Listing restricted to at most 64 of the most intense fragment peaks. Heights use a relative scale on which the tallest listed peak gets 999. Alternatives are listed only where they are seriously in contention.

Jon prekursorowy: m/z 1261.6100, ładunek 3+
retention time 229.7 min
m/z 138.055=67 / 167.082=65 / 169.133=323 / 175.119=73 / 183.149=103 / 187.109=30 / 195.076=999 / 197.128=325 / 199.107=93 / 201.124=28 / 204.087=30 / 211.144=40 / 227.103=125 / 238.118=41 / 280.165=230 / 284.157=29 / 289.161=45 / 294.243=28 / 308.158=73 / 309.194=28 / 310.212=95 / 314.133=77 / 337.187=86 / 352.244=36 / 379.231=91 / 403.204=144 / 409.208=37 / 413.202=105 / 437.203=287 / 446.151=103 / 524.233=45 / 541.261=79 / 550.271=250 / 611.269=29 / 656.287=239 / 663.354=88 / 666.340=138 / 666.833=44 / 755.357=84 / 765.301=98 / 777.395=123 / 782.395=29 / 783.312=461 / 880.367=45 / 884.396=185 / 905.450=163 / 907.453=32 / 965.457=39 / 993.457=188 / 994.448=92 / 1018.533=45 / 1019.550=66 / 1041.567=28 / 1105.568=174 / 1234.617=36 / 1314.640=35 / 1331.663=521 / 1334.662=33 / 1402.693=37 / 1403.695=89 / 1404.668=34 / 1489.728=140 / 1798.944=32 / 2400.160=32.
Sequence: (+43.01)-QMLESSGDPLPLSDQDVEPVLSAPESLQNLFNNR, fairly high, 90%
PTMs: carbamylation on the N-terminus; Formula: C161H256N44O59S; Intensity explained: 36%; Measured neutral mass: 3781.808 Da
Fragment assignments:
y1 175.119
y2 289.161
y3 403.204
y4 550.271
y5 663.354
y6 777.395
y7 905.450
y8 1018.533
y9 1105.568
y10 1234.617
y11 1331.663
y11^2 666.340
y12 1402.693
y13 1489.728
y16 1798.944
y11-17 1314.640
int PVL 310.212
int PES 314.133
int PLSD 413.202
int SDQD 446.151
int PLSDQ 541.261
int PLSDQD 656.287

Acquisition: Organism of origin: Homo sapiens. Conditions of this sample: material: peripheral blood mononuclear cells; treatment: inflammatory stimulation; extract: nuclear proteins; method: Q Exactive LC-MS/MS. Enzymatic digestion was performed using trypsin. Frag. method: HCD.